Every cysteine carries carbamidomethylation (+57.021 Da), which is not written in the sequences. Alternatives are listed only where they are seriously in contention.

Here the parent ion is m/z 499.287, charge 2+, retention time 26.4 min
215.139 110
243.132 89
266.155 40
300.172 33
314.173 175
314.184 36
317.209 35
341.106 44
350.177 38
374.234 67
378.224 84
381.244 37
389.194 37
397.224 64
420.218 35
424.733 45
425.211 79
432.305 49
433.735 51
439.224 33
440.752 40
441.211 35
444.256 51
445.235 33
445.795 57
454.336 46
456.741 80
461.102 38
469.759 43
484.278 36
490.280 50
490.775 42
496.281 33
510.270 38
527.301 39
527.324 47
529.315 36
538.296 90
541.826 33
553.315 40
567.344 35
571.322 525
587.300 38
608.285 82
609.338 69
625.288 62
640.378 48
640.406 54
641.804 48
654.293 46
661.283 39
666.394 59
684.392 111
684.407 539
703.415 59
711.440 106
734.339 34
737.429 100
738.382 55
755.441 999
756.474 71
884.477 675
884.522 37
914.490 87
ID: IEALGT[Dehydrated]GGGIK 0.85 / anything else 0.15
Formula: C44H76N12O14
Theoretical neutral mass: 996.5604 Da
Explained intensity: 62%
Cleavages seen: 7 of 10
Source protein: Phosphate-binding protein (CCNA_01583, A0A0H3C9T4)
Position in protein: 57-67
Residues the ladder does not order: T6-G7, I10-K11
Identified fragments:
374.234  y4
571.322  y7
684.407  y8
755.441  y9
378.224  y9++
884.477  y10
243.132  b2
314.173  b3
484.278  b5
738.382  b9
496.281  y6-H2O
553.315  y7-H2O
666.394  y8-H2O
737.429  y9-H2O
433.735  y10-H2O++
215.139  a2
490.280  parent-H2O++
490.775  parent-NH3++

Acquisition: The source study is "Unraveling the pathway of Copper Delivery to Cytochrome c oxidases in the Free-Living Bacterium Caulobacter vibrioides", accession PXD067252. Organism of origin: Caulobacter vibrioides NA1000. Recorded for this sample: strain: NA1000; material: whole cells. Digestion of the proteins employed trypsin. Data were collected on timsTOF Pro.